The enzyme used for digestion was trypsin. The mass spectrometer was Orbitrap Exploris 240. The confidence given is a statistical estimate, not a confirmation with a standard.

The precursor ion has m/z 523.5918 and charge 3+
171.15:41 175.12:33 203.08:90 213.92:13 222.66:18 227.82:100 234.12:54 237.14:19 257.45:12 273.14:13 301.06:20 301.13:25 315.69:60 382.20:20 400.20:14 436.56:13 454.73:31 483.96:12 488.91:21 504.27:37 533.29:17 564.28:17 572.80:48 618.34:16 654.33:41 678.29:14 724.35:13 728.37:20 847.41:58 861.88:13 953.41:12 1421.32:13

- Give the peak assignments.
  - y1 +R, 175.12
- y3^2 +LR, 222.66
- y5^2 +GE, 315.69
- y7^2 +YD, 454.73
- y8^2 +V, 504.27
- y9^2 +H, 572.80
- y9^3, 382.20
- y10^2 +Y, 654.33
- y10^3, 436.56
- y6-17, 728.37
- y9-17^2, 564.28
- a2, 234.12
- internal YHV, 400.20

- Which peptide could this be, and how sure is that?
  NFYHVYDGELRR
Probability correct: 0.99